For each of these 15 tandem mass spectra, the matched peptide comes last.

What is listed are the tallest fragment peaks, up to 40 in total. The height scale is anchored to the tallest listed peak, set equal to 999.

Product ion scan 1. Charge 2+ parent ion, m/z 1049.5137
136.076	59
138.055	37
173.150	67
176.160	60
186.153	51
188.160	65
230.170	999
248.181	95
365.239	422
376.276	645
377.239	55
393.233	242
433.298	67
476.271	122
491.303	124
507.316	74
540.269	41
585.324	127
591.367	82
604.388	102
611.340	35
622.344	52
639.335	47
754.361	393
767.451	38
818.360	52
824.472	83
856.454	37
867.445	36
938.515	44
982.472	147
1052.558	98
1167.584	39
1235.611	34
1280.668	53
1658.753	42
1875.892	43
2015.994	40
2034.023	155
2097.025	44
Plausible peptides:
#1 [TMT6plex]-YM[Oxidation]YDIDNNGYLDK[TMT6plex] (prob. 99%)
Elemental formula: C88[13C]8H142N18[15N]2O30S; Share of listed intensity explained: 76%; Bond coverage: 11 of 12; Neutral mass: 2097.013 Da; Residues the ladder does not order: Y3-D4
Explained peaks:
230.170 whole tag
376.276 y1
365.239 a1
754.361 b4-CH4SO
393.233 b1
982.472 b6-CH4SO
491.303 y2
476.271 b2-CH4SO
604.388 y3
1052.558 y7
824.472 y5
136.076 imm. Y
1280.668 y9
818.360 b4
639.335 b3-CH4SO
938.515 y6
1658.753 b12-CH4SO
540.269 b2
1167.584 y8
767.451 y4
867.445 b5-CH4SO

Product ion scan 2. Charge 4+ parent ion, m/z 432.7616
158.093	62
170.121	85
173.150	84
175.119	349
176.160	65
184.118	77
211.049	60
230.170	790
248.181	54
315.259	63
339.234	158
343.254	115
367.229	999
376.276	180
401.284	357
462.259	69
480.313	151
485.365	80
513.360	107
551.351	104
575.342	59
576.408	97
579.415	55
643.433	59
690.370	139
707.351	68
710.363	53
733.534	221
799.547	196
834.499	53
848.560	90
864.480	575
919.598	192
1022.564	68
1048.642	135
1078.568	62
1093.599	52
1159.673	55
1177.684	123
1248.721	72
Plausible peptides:
#1 [TMT6plex]-HIAEEADK[TMT6plex]K[TMT6plex] (prob. 99%)
Elemental formula: C68[13C]12H133N16[15N]3O22; Share of listed intensity explained: 52%; Bond coverage: 8 of 8; Neutral mass: 1727.017 Da; Residues the ladder does not order: none
Explained peaks:
367.229 b1
230.170 whole tag
733.534 y2
919.598 y4
376.276 y1
339.234 a1
480.313 b2
1048.642 y5
1177.684 y6
551.351 b3
848.560 y3
184.118 b1++
1248.721 y7
1159.673 y6-H2O

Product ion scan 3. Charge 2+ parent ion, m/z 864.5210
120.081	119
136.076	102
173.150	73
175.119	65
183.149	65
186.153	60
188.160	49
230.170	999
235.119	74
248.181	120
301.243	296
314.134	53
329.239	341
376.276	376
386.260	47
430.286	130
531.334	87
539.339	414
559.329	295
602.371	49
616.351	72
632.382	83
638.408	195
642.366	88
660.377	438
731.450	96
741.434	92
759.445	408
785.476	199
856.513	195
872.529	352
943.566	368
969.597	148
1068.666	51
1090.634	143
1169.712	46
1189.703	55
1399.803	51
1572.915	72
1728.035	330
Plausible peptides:
#1 [TMT6plex]-VTETVLAFVYK[TMT6plex] (prob. 99%)
Elemental formula: C77[13C]8H136N14[15N]2O21; Share of listed intensity explained: 89%; Bond coverage: 10 of 10; Neutral mass: 1727.027 Da; Residues the ladder does not order: none
Explained peaks:
230.170 whole tag
660.377 b4
539.339 y2
759.445 b5
376.276 y1
943.566 b7
872.529 b6
329.239 b1
1728.035 p
301.243 a1
559.329 b3
785.476 y4
638.408 y3
856.513 y5
969.597 y6
1090.634 b8
430.286 b2
120.081 imm. F
136.076 imm. Y
731.450 a5
741.434 b5-H2O
642.366 b4-H2O
531.334 a3
632.382 a4
1189.703 b9
1399.803 y10
1068.666 y7
1169.712 y8

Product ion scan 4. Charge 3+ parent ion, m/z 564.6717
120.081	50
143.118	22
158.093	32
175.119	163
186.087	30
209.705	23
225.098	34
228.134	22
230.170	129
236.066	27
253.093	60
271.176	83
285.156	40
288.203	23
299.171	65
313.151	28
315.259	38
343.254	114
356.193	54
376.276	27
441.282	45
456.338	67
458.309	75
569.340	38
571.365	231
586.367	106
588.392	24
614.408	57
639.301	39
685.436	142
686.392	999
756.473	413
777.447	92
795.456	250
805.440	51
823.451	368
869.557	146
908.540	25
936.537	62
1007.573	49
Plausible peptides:
#1 [TMT6plex]-LIDDHLAVQGIIR (prob. 99%)
Elemental formula: C73[13C]4H131N20[15N]O21; Share of listed intensity explained: 91%; Bond coverage: 11 of 12; Neutral mass: 1690.993 Da; Residues the ladder does not order: G10-I11
Explained peaks:
686.392 b4
756.473 y7
823.451 b5
795.456 a5
571.365 b3
175.119 y1
869.557 y8
685.436 y6
230.170 whole tag
343.254 b1
586.367 y5
271.176 y2-NH3
458.309 y4
456.338 b2
299.171 int. AVQ
936.537 b6
253.093 int. DH
356.193 int. AVQG
805.440 b5-H2O
1007.573 b7
441.282 y4-NH3
285.156 int. VQG
315.259 a1
569.340 y5-NH3
225.098 int. DH-CO
158.093 y1-NH3
186.087 int. QG
908.540 a6
288.203 y2
228.134 int. VQ

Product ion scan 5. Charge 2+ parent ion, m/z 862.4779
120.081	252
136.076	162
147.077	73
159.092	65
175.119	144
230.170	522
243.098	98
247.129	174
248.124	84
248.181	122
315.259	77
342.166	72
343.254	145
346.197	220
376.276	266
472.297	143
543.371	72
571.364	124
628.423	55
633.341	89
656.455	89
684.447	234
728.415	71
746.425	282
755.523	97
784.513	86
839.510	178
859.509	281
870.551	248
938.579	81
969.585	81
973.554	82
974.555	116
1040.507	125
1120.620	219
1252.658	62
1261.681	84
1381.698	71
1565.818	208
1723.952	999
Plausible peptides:
#1 [TMT6plex]-IEVLPFVEEYTR (prob. 90%)
Elemental formula: C78[13C]4H127N16[15N]O23; Share of listed intensity explained: 48%; Bond coverage: 5 of 11; Neutral mass: 1722.941 Da; Residues the ladder does not order: P5-T11
Explained peaks:
1723.952 p
230.170 whole tag
120.081 imm. F
684.447 b4
136.076 imm. Y
343.254 b1
175.119 y1
472.297 b2
1040.507 y8
571.364 b3
656.455 a4
315.259 a1
543.371 a3
1381.698 y11
1252.658 y10

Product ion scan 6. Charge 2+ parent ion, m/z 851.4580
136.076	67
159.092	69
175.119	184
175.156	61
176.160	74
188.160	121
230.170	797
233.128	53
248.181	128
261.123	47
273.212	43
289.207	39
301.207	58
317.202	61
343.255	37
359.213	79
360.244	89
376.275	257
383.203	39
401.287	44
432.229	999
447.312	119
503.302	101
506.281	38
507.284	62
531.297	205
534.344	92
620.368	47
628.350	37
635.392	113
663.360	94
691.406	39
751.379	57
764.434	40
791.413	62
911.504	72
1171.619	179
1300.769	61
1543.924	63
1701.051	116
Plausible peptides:
#1 [TMT6plex]-SDVPYFETSAK[TMT6plex] (prob. 99%)
Elemental formula: C72[13C]8H122N14[15N]2O24; Share of listed intensity explained: 68%; Bond coverage: 10 of 10; Neutral mass: 1700.901 Da; Residues the ladder does not order: none
Explained peaks:
432.229 b2
230.170 whole tag
376.275 y1
531.297 b3
1171.619 y8
447.312 y2
635.392 y4
503.302 a3
534.344 y3
911.504 y6
136.076 imm. Y
791.413 b5
317.202 b1
233.128 int. PY-CO
261.123 int. PY
764.434 y5
289.207 a1
628.350 b4

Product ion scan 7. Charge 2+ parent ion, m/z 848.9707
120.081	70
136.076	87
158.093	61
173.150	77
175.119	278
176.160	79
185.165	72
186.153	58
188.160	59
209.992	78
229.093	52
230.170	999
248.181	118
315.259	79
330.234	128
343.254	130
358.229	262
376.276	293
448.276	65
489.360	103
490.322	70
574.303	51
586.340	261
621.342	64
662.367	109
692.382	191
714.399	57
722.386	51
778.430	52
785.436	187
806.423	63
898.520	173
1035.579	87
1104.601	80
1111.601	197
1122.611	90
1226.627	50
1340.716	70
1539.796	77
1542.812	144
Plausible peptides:
#1 [TMT6plex]-QLDAGALHSWLTR (prob. 99%)
Elemental formula: C73[13C]4H122N21[15N]O21; Share of listed intensity explained: 57%; Bond coverage: 9 of 12; Neutral mass: 1695.927 Da; Residues the ladder does not order: A4-G5, W10-T12
Explained peaks:
230.170 whole tag
175.119 y1
358.229 b1
586.340 b3
1111.601 y10
785.436 b6
898.520 b7
330.234 a1
662.367 y5
1122.611 b9
1035.579 b8
1104.601 b9-H2O
158.093 y1-NH3
714.399 b5
1226.627 y11

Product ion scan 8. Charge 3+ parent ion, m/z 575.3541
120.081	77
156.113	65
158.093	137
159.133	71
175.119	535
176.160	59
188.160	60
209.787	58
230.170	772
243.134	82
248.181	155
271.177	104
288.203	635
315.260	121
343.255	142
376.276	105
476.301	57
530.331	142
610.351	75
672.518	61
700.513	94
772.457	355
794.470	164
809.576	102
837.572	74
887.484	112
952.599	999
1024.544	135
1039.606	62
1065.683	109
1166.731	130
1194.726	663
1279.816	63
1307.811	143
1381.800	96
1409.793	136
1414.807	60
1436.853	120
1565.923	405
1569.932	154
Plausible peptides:
#1 [TMT6plex]-LK[TMT6plex]HDLELEIR (prob. 99%)
Elemental formula: C72[13C]8H136N18[15N]2O21; Share of listed intensity explained: 78%; Bond coverage: 9 of 9; Neutral mass: 1723.040 Da; Residues the ladder does not order: none
Explained peaks:
952.599 b4
230.170 whole tag
1194.726 b6
288.203 y2
175.119 y1
772.457 y6
1307.811 b7
343.255 b1
530.331 y4
158.093 y1-NH3
1024.544 y8
1166.731 a6
315.260 a1
1436.853 b8
887.484 y7
1065.683 b5
271.177 y2-NH3
809.576 a3
1381.800 y9
700.513 b2
243.134 int. LE
610.351 int. K[TMT6plex]HD
837.572 b3
1279.816 a7
672.518 a2

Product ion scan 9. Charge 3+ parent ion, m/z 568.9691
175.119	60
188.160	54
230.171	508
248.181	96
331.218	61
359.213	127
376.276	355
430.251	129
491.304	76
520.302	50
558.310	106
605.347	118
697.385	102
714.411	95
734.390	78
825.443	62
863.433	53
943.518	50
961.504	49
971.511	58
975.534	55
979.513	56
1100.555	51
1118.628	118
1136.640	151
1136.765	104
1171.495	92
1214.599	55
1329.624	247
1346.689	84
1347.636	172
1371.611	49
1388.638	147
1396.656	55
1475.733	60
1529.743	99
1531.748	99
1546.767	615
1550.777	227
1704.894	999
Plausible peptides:
#1 [TMT6plex]-EAQRQEENDK[TMT6plex] (prob. 99%)
Elemental formula: C64[13C]8H119N19[15N]2O26; Share of listed intensity explained: 59%; Bond coverage: 9 of 9; Neutral mass: 1703.885 Da; Residues the ladder does not order: none
Explained peaks:
1704.894 p
230.171 whole tag
376.276 y1
1329.624 b9
430.251 b2
359.213 b1
605.347 y3
558.310 b3
697.385 b4-NH3
714.411 b4
1346.689 y9
734.390 y4
491.304 y2
825.443 b5-NH3
331.218 a1
971.511 b6
1214.599 b8
863.433 y5
1100.555 b7
943.518 a6

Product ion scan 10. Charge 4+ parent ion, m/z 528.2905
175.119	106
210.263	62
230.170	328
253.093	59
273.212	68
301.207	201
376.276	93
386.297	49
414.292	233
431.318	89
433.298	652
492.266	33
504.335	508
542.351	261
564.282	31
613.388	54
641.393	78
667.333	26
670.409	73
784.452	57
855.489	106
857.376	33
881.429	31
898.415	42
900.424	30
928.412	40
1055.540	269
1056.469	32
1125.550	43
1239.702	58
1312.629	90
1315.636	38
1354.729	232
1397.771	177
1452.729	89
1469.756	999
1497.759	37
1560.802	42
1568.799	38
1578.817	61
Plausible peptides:
#1 [TMT6plex]-AIQAGNGIRDEDHAGK[TMT6plex] (prob. 99%)
Elemental formula: C83[13C]8H150N26[15N]2O29; Share of listed intensity explained: 74%; Bond coverage: 11 of 15; Neutral mass: 2109.133 Da; Residues the ladder does not order: G7-E11
Explained peaks:
1469.756 b12
433.298 y2
504.335 y3
230.170 whole tag
542.351 b3
414.292 b2
1354.729 b11
301.207 b1
376.276 y1
1452.729 b12-NH3
641.393 y4
670.409 b5
273.212 a1
253.093 int. DH
784.452 b6
613.388 b4
386.297 a2
1568.799 y13
1497.759 y12

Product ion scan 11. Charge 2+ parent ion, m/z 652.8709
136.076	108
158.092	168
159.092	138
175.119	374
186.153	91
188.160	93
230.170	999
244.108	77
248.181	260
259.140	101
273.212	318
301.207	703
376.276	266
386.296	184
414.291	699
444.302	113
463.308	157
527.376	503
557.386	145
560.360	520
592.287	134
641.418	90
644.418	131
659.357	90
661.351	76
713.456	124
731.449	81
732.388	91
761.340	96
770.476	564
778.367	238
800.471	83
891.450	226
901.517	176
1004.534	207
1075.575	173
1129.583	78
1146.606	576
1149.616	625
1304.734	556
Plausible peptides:
#1 [TMT6plex]-AIIWGMQTR (prob. 99%)
Elemental formula: C56[13C]4H98N15[15N]O14S; Share of listed intensity explained: 63%; Bond coverage: 7 of 8; Neutral mass: 1303.727 Da; Residues the ladder does not order: Q7-T8
Explained peaks:
230.170 whole tag
301.207 b1
414.291 b2
770.476 b5
1304.734 p
527.376 b3
175.119 y1
273.212 a1
778.367 y6
891.450 y7
1004.534 y8
386.296 a2
901.517 b6
158.092 y1-NH3
159.092 imm. W
592.287 y5
713.456 b4
259.140 y2-NH3
761.340 y6-NH3
244.108 int. WG

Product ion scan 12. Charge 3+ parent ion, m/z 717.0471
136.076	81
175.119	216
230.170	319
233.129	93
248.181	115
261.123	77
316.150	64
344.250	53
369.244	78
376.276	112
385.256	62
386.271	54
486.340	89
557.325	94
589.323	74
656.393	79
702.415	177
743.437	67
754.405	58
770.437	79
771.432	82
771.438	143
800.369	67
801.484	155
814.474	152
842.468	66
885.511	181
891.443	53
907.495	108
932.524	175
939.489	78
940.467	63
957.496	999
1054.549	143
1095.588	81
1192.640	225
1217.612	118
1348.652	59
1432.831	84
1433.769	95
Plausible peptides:
#1 [TMT6plex]-RPSSNADPYMVSEVLVR (prob. 99%)
Elemental formula: C90[13C]4H154N25[15N]O29S; Share of listed intensity explained: 71%; Bond coverage: 10 of 16; Neutral mass: 2148.119 Da; Residues the ladder does not order: P2-N5, S12-E13, V14-V16
Explained peaks:
957.496 b7
230.170 whole tag
1192.640 y10
175.119 y1
702.415 y6
932.524 y8
801.484 y7
814.474 a6
1054.549 b8
1217.612 b9
233.129 int. PY-CO
486.340 y4
771.432 b5
1095.588 y9
136.076 imm. Y
939.489 b7-H2O
261.123 int. PY
743.437 a5
842.468 b6
316.150 int. VSE
940.467 b7-NH3
1348.652 b10
754.405 b5-NH3
386.271 b1

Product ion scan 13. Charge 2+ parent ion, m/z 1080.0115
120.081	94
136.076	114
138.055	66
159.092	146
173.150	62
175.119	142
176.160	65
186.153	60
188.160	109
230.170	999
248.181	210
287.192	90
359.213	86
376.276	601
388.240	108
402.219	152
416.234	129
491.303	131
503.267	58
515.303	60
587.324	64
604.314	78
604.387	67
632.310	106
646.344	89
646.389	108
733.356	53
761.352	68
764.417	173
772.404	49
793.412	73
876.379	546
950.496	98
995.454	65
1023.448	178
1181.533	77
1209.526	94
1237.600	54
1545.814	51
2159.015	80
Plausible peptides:
#1 [TMT6plex]-GESEEDFWWC[Carbamidomethyl]IDK[TMT6plex] (prob. 99%)
Elemental formula: C92[13C]8H141N19[15N]2O30S; Share of listed intensity explained: 71%; Bond coverage: 12 of 12; Neutral mass: 2158.008 Da; Residues the ladder does not order: none
Explained peaks:
230.170 whole tag
376.276 y1
876.379 b6
1023.448 b7
764.417 y4
159.092 imm. W
491.303 y2
416.234 b2
388.240 a2
632.310 b4
950.496 y5
120.081 imm. F
1209.526 b8
287.192 b1
2159.015 p
604.314 a4
1181.533 a8
761.352 b5
604.387 y3
995.454 a7
503.267 b3
733.356 a5

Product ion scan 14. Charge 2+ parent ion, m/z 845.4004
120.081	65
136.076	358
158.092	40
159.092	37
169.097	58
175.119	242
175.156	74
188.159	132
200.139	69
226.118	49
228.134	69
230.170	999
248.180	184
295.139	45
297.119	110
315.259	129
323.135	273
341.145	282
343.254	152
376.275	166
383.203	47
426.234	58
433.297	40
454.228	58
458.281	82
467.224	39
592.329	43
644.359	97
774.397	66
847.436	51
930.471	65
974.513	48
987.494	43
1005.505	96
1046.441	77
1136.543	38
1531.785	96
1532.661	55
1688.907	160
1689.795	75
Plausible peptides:
#1 [TMT6plex]-IWDYETGEYER (prob. 90%)
Elemental formula: C74[13C]4H109N16[15N]O25; Share of listed intensity explained: 46%; Bond coverage: 4 of 10; Neutral mass: 1688.786 Da; Residues the ladder does not order: W2-D3, Y4-E8, Y9-E10
Explained peaks:
230.170 whole tag
136.076 imm. Y
175.119 y1
343.254 b1
315.259 a1
644.359 b3
1046.441 y8
1689.795 p
158.092 y1-NH3
467.224 y3
159.092 imm. W

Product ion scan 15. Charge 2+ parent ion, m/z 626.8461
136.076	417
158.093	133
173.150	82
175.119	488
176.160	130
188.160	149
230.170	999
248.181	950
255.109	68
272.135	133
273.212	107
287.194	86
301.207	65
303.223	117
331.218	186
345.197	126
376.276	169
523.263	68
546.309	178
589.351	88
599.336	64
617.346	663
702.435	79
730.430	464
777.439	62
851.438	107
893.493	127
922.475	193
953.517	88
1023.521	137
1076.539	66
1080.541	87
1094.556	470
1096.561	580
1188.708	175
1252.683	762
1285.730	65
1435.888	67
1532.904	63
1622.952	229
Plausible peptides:
#1 [TMT6plex]-TAGSAIYANR (prob. 99%)
Elemental formula: C51[13C]4H90N15[15N]O17; Share of listed intensity explained: 57%; Bond coverage: 7 of 9; Neutral mass: 1251.678 Da; Residues the ladder does not order: G3-S4, A8-N9
Explained peaks:
230.170 whole tag
1252.683 p
617.346 b5
175.119 y1
730.430 b6
136.076 imm. Y
922.475 y9
331.218 b1
546.309 b4
272.135 y2-NH3
158.093 y1-NH3
893.493 b7
303.223 a1
851.438 y8
589.351 a5
702.435 a6
523.263 y4
599.336 b5-H2O

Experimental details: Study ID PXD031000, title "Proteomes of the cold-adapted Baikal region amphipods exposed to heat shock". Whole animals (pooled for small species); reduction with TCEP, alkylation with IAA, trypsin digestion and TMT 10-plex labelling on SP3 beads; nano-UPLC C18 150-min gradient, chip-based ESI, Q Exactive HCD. Enzyme used for proteolysis: trypsin. MS used: Q Exactive. Fragment peaks have been charge-reduced to 1+ wherever their charge could be determined.